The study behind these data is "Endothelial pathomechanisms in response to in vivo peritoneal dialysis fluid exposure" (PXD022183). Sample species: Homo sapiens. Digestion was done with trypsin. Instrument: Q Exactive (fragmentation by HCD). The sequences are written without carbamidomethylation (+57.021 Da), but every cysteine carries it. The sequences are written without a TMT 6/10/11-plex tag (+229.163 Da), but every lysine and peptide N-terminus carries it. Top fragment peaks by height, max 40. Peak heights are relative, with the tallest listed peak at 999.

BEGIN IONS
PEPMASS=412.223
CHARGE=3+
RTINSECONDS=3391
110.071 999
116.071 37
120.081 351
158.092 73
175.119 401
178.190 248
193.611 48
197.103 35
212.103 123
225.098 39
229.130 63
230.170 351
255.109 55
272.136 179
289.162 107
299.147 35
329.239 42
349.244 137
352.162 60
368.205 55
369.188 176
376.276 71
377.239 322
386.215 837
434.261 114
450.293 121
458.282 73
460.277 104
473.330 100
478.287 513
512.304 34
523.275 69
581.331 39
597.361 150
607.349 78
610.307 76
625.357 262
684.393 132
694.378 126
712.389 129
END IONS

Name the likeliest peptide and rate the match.
FTFSHPNR (prob. 99%)

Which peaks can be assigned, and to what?
H immonium = 110.071, F immonium = 120.081, y1-NH3 = 158.092, y1 = 175.119, y3^2 = 193.611, internal SH-CO = 197.103, internal PN = 212.103, internal SH = 225.098, whole tag = 230.170, y2-NH3 = 272.136, y2 = 289.162, a1 = 349.244, y3-H2O = 368.205, y3-NH3 = 369.188, b1 = 377.239, y3 = 386.215, a2 = 450.293, b2-H2O = 460.277, b2 = 478.287, y4 = 523.275, a3 = 597.361, b3-H2O = 607.349, y5 = 610.307, b3 = 625.357, a4 = 684.393, b4-H2O = 694.378, b4 = 712.389

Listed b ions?
b1, b2, b3 and b4.

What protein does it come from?
Protein arginine N-methyltransferase 5 (PRMT5, O14744), residues 519 to 526.

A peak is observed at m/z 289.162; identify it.
Ion y2 is the peak at m/z 289.162: the last 2 residues (NR), charge 1+.

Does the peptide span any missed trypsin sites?
Missed sites: 0.